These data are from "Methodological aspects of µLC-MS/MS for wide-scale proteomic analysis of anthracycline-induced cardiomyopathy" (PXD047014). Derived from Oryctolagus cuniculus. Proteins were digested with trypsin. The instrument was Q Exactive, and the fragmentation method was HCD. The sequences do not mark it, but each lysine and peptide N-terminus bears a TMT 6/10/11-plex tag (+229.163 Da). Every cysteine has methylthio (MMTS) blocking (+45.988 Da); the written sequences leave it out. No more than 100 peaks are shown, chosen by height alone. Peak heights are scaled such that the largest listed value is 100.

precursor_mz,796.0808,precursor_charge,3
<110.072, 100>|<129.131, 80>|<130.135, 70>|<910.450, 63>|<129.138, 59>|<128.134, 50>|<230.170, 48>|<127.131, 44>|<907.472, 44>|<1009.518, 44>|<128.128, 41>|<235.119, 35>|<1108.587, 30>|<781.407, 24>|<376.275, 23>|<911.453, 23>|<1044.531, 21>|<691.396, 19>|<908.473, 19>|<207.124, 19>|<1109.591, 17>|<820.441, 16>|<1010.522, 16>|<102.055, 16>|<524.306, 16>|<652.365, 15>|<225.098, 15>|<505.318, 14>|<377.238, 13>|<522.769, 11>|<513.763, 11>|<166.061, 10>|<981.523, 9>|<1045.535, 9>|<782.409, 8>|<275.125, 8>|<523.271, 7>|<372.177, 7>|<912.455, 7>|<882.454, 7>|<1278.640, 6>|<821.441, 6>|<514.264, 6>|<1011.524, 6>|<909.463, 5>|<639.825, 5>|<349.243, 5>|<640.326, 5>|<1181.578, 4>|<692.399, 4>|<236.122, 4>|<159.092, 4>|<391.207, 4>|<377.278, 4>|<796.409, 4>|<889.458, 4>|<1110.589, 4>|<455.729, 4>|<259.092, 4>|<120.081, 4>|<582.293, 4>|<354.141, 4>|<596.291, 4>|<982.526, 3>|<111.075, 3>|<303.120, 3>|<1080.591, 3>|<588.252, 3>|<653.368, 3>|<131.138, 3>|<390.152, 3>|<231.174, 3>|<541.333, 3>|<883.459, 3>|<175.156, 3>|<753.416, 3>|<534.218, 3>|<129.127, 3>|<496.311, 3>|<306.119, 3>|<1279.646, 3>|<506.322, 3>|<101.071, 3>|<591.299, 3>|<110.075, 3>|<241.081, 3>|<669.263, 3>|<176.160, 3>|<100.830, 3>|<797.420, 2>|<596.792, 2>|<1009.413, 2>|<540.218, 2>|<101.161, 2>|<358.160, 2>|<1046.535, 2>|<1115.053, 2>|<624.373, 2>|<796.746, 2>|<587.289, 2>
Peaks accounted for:
imm Q: 101.071
imm E: 102.055
imm H: 110.072
imm H isotope: 111.075
imm F: 120.081
reporter: 127.131
reporter: 128.128
reporter: 128.134
reporter: 129.127
reporter: 129.131
reporter: 129.138
reporter: 130.135
reporter: 131.138
imm W: 159.092
internal PH-CO: 207.124
internal HS: 225.098
intact tag: 230.170
intact tag isotope: 231.174
internal PH: 235.119
internal PH isotope: 236.122
internal EE-H2O: 241.081
internal EE: 259.092
internal HH: 275.125
a1: 349.243
internal HSE: 354.141
internal EEV: 358.160
internal PHH: 372.177
y1: 376.275
b1: 377.238
y1 isotope: 377.278
a2: 496.311
y2: 505.318
y2 isotope: 506.322
y6-H2O++: 513.763
y6-H2O++ isotope: 514.264
y6++: 522.769
y6++ isotope: 523.271
b2: 524.306
internal FQEE: 534.218
internal HSEW: 540.218
y7-H2O++: 582.293
internal PHHSE: 588.252
y7++: 591.299
a3: 624.373
y8++: 639.825
y8++ isotope: 640.326
b3: 652.365
b3 isotope: 653.368
y3: 691.396
y3 isotope: 692.399
a4: 753.416
b4: 781.407
b4 isotope: 782.409
y4: 820.441
y4 isotope: 821.441
a5: 882.454
a5 isotope: 883.459
y5-H2O: 889.458
y5: 907.472
y5 isotope: 908.473
b5: 910.450
b5 isotope: 911.453
b5 2nd isotope: 912.455
a6: 981.523
a6 isotope: 982.526
b6: 1009.518
b6 isotope: 1010.522
b6 2nd isotope: 1011.524
y6: 1044.531
y6 isotope: 1045.535
y6 2nd isotope: 1046.535
a7: 1080.591
b7: 1108.587
b7 isotope: 1109.591
b7 2nd isotope: 1110.589
y7: 1181.578
y8: 1278.640
y8 isotope: 1279.646
Proposed sequence: FFQEEVVPHHSEWEK
Probability: 99%
Mass error: +1.9 ppm
Intensity explained: 94%
Backbone bonds with an ion: 14 of 14
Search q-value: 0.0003
Source protein: KAT8 regulatory NSL complex subunit 1 like (KANSL1L, G1SRD2)
Position in protein: 67-81
Protein's organism: Oryctolagus cuniculus
Measured neutral mass: 2385.221 Da